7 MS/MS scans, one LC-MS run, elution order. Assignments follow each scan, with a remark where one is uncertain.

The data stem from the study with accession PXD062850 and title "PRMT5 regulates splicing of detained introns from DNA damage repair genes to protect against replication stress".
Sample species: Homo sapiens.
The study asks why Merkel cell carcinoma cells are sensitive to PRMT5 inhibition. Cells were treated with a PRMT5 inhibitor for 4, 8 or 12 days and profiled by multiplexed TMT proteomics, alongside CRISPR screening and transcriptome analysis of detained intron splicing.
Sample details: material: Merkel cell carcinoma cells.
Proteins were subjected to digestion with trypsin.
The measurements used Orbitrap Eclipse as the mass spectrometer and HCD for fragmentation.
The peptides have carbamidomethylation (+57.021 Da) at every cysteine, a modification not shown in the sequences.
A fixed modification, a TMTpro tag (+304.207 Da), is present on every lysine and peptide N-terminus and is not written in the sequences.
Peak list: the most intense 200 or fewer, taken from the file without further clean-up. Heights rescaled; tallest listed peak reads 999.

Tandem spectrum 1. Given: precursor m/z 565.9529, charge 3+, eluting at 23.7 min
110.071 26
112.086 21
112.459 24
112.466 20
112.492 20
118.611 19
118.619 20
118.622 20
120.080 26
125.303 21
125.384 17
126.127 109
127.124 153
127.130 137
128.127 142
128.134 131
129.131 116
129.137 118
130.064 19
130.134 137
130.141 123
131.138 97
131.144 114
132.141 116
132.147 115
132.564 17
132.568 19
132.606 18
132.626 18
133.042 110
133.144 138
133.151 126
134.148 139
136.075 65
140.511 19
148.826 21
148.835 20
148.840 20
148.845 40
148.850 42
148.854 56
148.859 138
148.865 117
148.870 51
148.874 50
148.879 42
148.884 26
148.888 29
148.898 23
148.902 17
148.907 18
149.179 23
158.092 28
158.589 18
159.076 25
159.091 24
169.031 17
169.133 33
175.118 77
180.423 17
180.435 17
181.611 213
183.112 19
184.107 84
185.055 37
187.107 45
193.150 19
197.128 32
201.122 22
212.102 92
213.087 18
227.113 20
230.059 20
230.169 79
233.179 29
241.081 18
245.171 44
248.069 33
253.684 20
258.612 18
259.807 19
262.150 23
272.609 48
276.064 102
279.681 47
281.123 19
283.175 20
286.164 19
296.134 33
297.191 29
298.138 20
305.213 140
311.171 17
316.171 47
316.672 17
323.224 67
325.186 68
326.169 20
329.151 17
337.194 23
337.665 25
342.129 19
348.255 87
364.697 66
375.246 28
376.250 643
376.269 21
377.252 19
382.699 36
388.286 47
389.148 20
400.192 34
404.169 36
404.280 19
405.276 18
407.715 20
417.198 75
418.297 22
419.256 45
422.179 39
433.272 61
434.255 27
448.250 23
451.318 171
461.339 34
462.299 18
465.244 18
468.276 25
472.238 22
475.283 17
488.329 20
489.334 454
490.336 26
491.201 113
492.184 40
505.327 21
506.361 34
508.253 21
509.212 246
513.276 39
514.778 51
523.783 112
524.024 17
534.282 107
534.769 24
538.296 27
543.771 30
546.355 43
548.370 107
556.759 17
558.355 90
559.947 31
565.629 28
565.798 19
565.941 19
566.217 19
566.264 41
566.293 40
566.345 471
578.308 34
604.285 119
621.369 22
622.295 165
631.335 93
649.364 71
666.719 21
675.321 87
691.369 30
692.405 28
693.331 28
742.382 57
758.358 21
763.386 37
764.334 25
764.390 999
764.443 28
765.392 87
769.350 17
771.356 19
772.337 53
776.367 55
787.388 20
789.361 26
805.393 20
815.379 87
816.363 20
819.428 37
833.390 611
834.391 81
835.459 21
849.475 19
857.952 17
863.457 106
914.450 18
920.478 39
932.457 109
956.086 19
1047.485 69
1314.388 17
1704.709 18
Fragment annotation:
imm(R-NH3)	112.086
tag reporter	126.127
tag reporter	127.124
tag reporter	127.130
tag reporter	128.127
tag reporter	128.134
tag reporter	129.131
tag reporter	129.137
tag reporter	130.134
tag reporter	130.141
tag reporter	131.138
tag reporter	131.144
tag reporter	132.141
tag reporter	132.147
imm(C(cam))	133.042
tag reporter	133.144
tag reporter	133.151
tag reporter	134.148
y1-NH3	158.092
y1	175.118
internal IS-H2O	183.112
internal IS	201.122
internal GT(-h2o)A	212.102
internal SC-H2O	230.059
internal SC	248.069
y2	262.150
internal CD	276.064
tag ion	305.213
internal VGT(-h2o)A	311.171
internal GT(-h2o)AI	325.186
a1	348.255
b1	376.250
b1 isotope	377.252
internal LCD	389.148
y3-H2O	404.169
y8++	417.198
y3	422.179
a2	461.339
b2	489.334
b2 isotope	490.336
y4-H2O	491.201
y4-NH3	492.184
y4	509.212
precursor-H2O+++	559.947
y5-H2O	604.285
a3	621.369
y5	622.295
b3	649.364
y6-H2O	675.321
y6	693.331
y7-H2O	758.358
b4	764.390
b4 isotope	765.392
y7	776.367
y8-H2O	815.379
y8-NH3	816.363
y8	833.390
y8 isotope	834.391
a5	835.459
b5	863.457
y9-H2O	914.450
b6	920.478
y9	932.457
y10	1047.485
First choice: ALCDVGT(-h2o)AISCSR
Match probability: 90%
Molecular formula: C63[13C]7H119N19[15N]2O23S2 | Backbone bonds with an ion: 12 of 12 | Source protein: Vitamin K epoxide reductase complex subunit 1 (VKORC1, Q9BQB6)

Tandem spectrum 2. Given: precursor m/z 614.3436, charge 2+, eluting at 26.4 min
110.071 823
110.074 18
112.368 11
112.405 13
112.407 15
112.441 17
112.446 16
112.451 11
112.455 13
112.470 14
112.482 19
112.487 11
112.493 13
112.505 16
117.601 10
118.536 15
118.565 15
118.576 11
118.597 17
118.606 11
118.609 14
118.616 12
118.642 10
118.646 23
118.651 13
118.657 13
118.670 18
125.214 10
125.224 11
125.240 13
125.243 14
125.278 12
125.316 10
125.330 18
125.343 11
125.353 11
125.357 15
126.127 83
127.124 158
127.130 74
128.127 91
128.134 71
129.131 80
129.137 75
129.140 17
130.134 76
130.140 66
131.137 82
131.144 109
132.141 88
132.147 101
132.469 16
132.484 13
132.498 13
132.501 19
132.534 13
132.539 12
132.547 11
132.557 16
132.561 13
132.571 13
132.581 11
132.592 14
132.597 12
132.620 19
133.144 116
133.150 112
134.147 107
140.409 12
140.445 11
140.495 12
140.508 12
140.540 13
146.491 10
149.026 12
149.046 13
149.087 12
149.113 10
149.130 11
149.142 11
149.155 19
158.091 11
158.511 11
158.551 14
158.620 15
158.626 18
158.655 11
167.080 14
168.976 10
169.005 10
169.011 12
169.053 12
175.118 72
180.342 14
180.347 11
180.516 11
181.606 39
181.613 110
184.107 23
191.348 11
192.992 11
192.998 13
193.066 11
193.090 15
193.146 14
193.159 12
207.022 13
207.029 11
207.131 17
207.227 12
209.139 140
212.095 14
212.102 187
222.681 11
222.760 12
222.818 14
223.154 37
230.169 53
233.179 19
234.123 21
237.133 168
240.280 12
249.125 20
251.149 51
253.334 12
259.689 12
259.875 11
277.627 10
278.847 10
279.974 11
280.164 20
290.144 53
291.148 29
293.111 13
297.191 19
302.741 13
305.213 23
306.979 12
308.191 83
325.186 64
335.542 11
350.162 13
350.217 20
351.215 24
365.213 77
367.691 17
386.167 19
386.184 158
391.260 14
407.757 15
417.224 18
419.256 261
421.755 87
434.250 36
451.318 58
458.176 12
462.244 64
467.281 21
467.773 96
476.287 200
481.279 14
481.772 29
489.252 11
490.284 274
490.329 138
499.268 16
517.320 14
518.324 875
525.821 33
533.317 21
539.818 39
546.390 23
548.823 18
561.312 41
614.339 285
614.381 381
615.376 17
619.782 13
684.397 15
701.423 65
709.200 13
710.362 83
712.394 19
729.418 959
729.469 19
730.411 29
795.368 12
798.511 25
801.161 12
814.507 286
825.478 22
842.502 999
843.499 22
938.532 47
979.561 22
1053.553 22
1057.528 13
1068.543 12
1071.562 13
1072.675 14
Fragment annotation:
imm(H)	110.071
tag reporter	126.127
tag reporter	127.124
tag reporter	127.130
tag reporter	128.127
tag reporter	128.134
tag reporter	129.131
tag reporter	129.137
tag reporter	129.140
tag reporter	130.134
tag reporter	130.140
tag reporter	131.137
tag reporter	131.144
tag reporter	132.141
tag reporter	132.147
tag reporter	133.144
tag reporter	133.150
tag reporter	134.147
internal PN-CO	184.107
internal HV-CO	209.139
internal PN	212.102
internal LH-CO	223.154
internal HV	237.133
y2	249.125
internal LH	251.149
tag ion	305.213
internal PNL	325.186
internal LHV	350.217
y3	386.184
a1	391.260
b1	419.256
internal PNLH	462.244
b6-H2O++	481.279
b6-NH3++	481.772
b6++	490.284
a2	490.329
y4	499.268
b2	518.324
b7++	539.818
internal PNLHV	561.312
precursor++	614.339
a4	701.423
y6	710.362
b4-NH3	712.394
b4	729.418
a5	814.507
b5-NH3	825.478
b5	842.502
b5 isotope	843.499
b6	979.561
First choice: NVPNLHVM
Match probability: 98%
Molecular formula: C48[13C]7H91N13[15N]2O14S | Backbone bonds with an ion: 6 of 7

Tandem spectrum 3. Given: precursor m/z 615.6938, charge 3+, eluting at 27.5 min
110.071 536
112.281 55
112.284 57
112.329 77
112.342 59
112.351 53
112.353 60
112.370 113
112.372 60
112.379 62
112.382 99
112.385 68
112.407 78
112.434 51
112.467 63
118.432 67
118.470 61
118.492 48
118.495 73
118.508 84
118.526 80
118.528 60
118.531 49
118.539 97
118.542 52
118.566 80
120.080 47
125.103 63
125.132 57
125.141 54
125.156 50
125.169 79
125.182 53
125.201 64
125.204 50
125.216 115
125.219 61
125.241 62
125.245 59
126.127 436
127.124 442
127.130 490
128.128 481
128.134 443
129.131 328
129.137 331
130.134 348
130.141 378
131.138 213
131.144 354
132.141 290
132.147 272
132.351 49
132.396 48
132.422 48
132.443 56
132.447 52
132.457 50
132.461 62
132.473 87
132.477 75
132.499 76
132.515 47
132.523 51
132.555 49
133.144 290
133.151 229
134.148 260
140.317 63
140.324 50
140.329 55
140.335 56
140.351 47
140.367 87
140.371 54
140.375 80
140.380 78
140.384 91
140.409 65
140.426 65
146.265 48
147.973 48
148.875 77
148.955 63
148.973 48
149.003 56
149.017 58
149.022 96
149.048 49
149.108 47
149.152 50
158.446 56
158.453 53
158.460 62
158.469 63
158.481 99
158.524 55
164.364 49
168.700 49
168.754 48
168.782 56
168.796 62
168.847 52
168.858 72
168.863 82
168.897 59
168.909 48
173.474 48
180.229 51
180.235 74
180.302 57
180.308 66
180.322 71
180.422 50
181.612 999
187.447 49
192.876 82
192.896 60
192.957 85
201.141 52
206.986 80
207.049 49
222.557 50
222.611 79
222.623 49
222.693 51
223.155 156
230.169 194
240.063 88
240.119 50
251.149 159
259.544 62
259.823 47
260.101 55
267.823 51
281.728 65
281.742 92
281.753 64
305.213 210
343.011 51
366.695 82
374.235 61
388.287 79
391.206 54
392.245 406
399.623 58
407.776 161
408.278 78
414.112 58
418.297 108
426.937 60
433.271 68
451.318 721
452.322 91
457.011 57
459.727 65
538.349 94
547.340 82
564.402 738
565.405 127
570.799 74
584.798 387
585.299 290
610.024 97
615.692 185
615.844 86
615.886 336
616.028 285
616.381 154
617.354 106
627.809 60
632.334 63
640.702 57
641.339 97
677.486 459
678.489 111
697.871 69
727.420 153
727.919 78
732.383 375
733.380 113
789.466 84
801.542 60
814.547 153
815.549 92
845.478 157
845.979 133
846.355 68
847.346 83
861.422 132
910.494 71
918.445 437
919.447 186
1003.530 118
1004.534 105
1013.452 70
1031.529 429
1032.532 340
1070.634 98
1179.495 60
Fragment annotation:
imm(H)	110.071
tag reporter	126.127
tag reporter	127.124
tag reporter	127.130
tag reporter	128.128
tag reporter	128.134
tag reporter	129.131
tag reporter	129.137
tag reporter	130.134
tag reporter	130.141
tag reporter	131.138
tag reporter	131.144
tag reporter	132.141
tag reporter	132.147
tag reporter	133.144
tag reporter	133.151
tag reporter	134.148
internal LH-CO	223.155
internal LH	251.149
tag ion	305.213
b1	392.245
y4++	407.776
y4++ isotope	408.278
y1	451.318
y1 isotope	452.322
y2	564.402
y2 isotope	565.405
b8++	584.798
b8++ isotope	585.299
precursor-NH3+++	610.024
precursor+++	615.692
precursor+++ isotope	616.028
b3	617.354
b9-H2O++	632.334
b9++	641.339
y3	677.486
y3 isotope	678.489
y10++	727.420
y10++ isotope	727.919
b4	732.383
b4 isotope	733.380
y4	814.547
y4 isotope	815.549
b5	861.422
b6	918.445
b6 isotope	919.447
a7	1003.530
a7 isotope	1004.534
b7	1031.529
b7 isotope	1032.532
First choice: SPQDEGLHLLK
Match probability: 99%
Molecular formula: C70[13C]14H139N17[15N]4O24 | Backbone bonds with an ion: 9 of 10 | Source protein: [F-actin]-monooxygenase MICAL3 (MICAL3, Q7RTP6)

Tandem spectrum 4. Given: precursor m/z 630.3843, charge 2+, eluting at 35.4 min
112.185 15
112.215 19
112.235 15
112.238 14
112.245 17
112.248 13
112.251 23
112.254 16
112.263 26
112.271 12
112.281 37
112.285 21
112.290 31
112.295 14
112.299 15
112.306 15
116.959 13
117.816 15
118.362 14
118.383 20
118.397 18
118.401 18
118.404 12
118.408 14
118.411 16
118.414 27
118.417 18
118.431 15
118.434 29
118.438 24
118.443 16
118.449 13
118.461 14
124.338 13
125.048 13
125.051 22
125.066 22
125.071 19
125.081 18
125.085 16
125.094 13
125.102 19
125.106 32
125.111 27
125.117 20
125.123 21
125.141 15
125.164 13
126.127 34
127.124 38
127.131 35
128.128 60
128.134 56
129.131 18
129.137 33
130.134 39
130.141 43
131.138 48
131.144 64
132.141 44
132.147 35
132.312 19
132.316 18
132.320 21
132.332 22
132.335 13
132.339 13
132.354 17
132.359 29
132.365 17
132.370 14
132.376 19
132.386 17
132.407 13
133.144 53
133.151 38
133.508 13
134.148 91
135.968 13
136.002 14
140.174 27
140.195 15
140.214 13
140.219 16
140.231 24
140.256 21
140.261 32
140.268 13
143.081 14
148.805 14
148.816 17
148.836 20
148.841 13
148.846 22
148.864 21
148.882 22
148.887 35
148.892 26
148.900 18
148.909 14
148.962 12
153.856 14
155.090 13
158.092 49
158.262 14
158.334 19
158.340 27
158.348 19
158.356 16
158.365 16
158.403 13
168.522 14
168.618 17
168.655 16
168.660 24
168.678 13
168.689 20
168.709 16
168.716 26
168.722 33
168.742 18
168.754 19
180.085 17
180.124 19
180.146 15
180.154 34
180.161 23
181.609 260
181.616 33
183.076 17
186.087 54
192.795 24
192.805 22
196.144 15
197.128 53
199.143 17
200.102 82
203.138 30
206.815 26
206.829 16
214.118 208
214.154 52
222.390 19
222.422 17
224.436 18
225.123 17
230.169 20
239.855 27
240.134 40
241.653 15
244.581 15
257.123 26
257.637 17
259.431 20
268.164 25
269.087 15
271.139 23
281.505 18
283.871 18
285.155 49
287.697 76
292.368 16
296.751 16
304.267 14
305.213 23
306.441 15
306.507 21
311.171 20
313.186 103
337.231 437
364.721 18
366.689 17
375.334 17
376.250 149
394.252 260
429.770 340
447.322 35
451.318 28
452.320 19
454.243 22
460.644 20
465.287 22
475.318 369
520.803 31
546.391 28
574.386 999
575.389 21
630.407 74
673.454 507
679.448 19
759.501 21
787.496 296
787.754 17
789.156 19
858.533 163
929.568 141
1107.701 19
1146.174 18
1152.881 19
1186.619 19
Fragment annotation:
tag reporter	126.127
tag reporter	127.124
tag reporter	127.131
tag reporter	128.128
tag reporter	128.134
tag reporter	129.131
tag reporter	129.137
tag reporter	130.134
tag reporter	130.141
tag reporter	131.138
tag reporter	131.144
tag reporter	132.141
tag reporter	132.147
tag reporter	133.144
tag reporter	133.151
tag reporter	134.148
internal AA	143.081
internal NA-CO	158.092
internal NA	186.087
internal VV	199.143
internal AQ	200.102
y2	203.138
internal VN	214.118
internal NAA	257.123
internal AAQ	271.139
internal VNA	285.155
tag ion	305.213
y3-H2O	313.186
b1	376.250
a2	447.322
b2	475.318
a3	546.391
b3	574.386
b3 isotope	575.389
b4	673.454
a5	759.501
b5	787.496
b6	858.533
b7	929.568
First choice: AVVVNAAQLA
Match probability: 99%
Molecular formula: C50[13C]7H99N13[15N]2O16 | Backbone bonds with an ion: 8 of 9 | Source protein: Mitochondrial 2-oxoglutarate/malate carrier protein (SLC25A11, Q02978)

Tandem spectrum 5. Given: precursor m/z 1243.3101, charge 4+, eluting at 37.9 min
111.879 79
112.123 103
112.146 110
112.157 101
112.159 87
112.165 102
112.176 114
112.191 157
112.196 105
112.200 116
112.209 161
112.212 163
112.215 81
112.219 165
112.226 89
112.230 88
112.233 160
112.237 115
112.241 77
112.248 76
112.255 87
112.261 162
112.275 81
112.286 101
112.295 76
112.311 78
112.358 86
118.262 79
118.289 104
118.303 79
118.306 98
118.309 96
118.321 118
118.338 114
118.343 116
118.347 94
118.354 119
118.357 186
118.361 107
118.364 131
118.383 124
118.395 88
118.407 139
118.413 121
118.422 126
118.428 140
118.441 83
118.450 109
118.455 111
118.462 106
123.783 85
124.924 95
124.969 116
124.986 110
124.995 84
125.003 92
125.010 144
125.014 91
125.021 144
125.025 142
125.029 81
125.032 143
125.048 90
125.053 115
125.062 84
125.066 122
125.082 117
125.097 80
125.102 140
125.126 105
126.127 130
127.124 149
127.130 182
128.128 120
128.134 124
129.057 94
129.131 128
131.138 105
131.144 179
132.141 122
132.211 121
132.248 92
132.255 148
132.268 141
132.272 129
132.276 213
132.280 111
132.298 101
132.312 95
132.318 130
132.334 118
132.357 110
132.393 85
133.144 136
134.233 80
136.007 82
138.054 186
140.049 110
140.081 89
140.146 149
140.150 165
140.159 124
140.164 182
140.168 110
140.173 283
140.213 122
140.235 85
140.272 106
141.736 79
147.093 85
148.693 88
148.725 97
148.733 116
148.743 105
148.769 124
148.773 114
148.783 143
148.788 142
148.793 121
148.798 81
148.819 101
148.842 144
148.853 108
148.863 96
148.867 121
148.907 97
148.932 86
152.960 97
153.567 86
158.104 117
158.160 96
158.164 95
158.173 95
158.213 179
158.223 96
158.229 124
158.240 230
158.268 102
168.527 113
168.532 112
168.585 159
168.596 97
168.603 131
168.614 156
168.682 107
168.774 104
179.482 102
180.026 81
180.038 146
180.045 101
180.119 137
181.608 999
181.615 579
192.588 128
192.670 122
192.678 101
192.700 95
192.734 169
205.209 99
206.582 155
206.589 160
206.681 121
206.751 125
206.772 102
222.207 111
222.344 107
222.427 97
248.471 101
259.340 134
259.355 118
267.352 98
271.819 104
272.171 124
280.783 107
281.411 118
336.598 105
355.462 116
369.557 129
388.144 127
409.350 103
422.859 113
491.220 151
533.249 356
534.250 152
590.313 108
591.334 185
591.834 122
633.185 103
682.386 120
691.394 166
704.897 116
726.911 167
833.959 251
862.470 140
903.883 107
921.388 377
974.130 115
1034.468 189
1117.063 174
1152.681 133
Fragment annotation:
tag reporter	126.127
tag reporter	127.124
tag reporter	127.130
tag reporter	128.128
tag reporter	128.134
tag reporter	129.131
tag reporter	131.138
tag reporter	131.144
tag reporter	132.141
tag reporter	133.144
y2	272.171
y4	533.249
y4 isotope	534.250
b5++	591.334
b5++ isotope	591.834
b7-H2O++	682.386
b7++	691.394
b8++	726.911
b10++	833.959
b11++	862.470
y7	921.388
y8	1034.468
First choice: KGEEEVTAVDGYETDHQ(deam)DYCEVCQQGGEIILCDTCPR
Match probability: 35%
Next best: KGEEEVTAVDGYETDHQDYCEVCQ(deam)QGGEIILCDTCPR (25%); KGEEEVTAVDGYETDHQDYCEVCQQ(deam)GGEIILCDTCPR (20%); KGEEEVTAVDGYETDHQDYCEVCQQGGEIILCDTCPR isolated at M+1 (10%)
The extra dalton could be deamidation or an isotope peak.
Source protein: Chromodomain-helicase-DNA-binding protein 4 (CHD4, Q14839)

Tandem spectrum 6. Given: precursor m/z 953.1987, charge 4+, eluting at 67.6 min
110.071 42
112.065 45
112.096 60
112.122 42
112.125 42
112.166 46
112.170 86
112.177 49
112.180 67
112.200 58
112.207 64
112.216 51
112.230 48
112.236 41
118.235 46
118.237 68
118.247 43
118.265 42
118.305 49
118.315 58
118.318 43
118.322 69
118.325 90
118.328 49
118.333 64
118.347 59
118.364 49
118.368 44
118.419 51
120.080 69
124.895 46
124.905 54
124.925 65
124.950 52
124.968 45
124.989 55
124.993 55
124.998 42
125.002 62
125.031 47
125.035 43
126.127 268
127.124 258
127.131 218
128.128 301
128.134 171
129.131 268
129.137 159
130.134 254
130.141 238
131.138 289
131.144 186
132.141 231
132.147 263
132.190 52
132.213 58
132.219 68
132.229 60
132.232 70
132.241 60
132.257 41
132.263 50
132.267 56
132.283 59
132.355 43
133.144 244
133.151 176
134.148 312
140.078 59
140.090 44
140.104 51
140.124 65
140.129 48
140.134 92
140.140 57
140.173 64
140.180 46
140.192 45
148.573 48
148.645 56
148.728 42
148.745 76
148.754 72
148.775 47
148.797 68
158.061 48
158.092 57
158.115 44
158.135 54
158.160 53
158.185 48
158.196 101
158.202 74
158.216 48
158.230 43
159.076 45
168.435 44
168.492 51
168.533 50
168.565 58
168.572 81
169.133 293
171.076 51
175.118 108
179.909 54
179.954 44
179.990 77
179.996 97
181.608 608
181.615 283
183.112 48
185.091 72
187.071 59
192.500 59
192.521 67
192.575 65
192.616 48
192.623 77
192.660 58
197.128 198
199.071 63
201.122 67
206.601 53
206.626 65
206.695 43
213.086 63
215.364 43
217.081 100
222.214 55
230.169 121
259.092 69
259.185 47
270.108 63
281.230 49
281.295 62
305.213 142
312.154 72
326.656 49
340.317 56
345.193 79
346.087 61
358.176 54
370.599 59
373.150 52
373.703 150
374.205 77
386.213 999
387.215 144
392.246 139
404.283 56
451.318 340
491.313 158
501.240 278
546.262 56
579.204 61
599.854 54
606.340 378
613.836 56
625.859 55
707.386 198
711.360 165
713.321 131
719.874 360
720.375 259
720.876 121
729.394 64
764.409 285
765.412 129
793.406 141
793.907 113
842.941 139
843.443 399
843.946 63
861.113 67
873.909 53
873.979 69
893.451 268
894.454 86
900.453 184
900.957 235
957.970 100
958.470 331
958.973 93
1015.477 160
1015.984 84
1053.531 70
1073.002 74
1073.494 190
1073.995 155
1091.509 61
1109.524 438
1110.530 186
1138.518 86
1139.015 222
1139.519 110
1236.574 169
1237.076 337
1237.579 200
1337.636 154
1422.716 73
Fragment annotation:
imm(F)	120.080
tag reporter	126.127
tag reporter	127.124
tag reporter	127.131
tag reporter	128.128
tag reporter	128.134
tag reporter	129.131
tag reporter	129.137
tag reporter	130.134
tag reporter	130.141
tag reporter	131.138
tag reporter	131.144
tag reporter	132.141
tag reporter	132.147
tag reporter	133.144
tag reporter	133.151
tag reporter	134.148
y1-NH3	158.092
internal TG	159.076
internal PV-CO	169.133
y1	175.118
internal DP-CO	185.091
internal GE	187.071
internal PV	197.128
internal DT-H2O	199.071
internal DP	213.086
internal DT	217.081
tag ion	305.213
internal DPV	312.154
internal DDD	346.087
internal PPY	358.176
y4	386.213
y4 isotope	387.215
b1	392.246
b2	491.313
y5	501.240
b3	606.340
b4	707.386
y13-NH3++	711.360
y7	713.321
y13++	719.874
y13++ isotope	720.375
y13++ 2nd isotope	720.876
b5	764.409
b5 isotope	765.412
y14++	793.406
y14++ isotope	793.907
y15++	842.941
y15++ isotope	843.443
y15++ 2nd isotope	843.946
b6	893.451
b6 isotope	894.454
y16++	900.453
y16++ isotope	900.957
y17++	957.970
y17++ isotope	958.470
y17++ 2nd isotope	958.973
y18++	1015.477
y18++ isotope	1015.984
y19++	1073.002
y19++ isotope	1073.494
y19++ 2nd isotope	1073.995
b8-H2O	1091.509
b8	1109.524
b8 isotope	1110.530
y20++	1138.518
y20++ isotope	1139.015
y20++ 2nd isotope	1139.519
y22++	1236.574
y22++ isotope	1237.076
y22++ 2nd isotope	1237.579
b10	1337.636
First choice: SVDTGETDIDPVMDDDDVFPPYVLRPDDGGPR isolated at M+1
Match probability: 99%
Molecular formula: C158[13C]7H251N39[15N]2O60S | Backbone bonds with an ion: 20 of 31 | Source protein: Endoribonuclease Dicer (DICER1, Q9UPY3)

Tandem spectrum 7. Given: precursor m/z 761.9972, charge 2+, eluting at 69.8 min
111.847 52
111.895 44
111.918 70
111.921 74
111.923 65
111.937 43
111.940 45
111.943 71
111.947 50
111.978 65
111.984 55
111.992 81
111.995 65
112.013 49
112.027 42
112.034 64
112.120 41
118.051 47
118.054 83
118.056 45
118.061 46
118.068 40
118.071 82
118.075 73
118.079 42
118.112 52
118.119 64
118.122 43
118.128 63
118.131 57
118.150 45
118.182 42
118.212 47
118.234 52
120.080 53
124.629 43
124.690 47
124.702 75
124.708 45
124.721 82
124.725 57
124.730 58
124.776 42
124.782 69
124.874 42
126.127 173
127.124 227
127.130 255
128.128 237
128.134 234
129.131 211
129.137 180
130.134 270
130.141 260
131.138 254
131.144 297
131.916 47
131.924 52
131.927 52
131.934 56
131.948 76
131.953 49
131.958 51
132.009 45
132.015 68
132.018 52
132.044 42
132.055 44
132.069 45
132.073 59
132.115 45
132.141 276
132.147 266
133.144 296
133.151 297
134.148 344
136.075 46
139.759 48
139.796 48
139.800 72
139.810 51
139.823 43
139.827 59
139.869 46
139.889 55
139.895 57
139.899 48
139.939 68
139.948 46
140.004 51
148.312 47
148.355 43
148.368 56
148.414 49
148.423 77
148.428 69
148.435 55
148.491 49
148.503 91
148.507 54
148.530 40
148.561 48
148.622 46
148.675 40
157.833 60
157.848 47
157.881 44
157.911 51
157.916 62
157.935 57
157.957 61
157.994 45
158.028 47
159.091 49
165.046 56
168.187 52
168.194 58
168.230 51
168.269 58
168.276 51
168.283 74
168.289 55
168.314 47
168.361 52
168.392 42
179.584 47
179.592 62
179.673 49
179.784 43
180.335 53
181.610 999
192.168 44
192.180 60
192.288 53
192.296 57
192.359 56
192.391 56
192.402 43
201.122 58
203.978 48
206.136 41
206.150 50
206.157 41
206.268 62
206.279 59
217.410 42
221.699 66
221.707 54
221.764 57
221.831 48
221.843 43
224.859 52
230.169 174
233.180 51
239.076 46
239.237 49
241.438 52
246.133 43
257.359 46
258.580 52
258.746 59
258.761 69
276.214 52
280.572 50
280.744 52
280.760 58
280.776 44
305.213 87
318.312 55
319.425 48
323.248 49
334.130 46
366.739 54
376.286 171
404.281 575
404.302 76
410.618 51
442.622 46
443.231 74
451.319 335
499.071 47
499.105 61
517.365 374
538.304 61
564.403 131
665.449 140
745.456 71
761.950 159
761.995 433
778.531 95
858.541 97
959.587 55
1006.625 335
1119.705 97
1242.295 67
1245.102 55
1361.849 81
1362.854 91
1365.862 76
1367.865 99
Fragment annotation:
tag reporter	126.127
tag reporter	127.124
tag reporter	127.130
tag reporter	128.128
tag reporter	128.134
tag reporter	129.131
tag reporter	129.137
tag reporter	130.134
tag reporter	130.141
tag reporter	131.138
tag reporter	131.144
tag reporter	132.141
tag reporter	132.147
tag reporter	133.144
tag reporter	133.151
tag reporter	134.148
tag ion	305.213
a1	376.286
b1	404.281
internal PMLT	443.231
y1	451.319
b2	517.365
y2	564.403
y3	665.449
b4	745.456
precursor++	761.995
y4	778.531
b5	858.541
b6	959.587
y6	1006.625
y7	1119.705
First choice: VLPMLTIK
Match probability: 99%
Molecular formula: C59[13C]14H129N11[15N]4O16S | Backbone bonds with an ion: 6 of 7 | Source protein: Leucine--tRNA ligase, cytoplasmic (LARS1, Q9P2J5)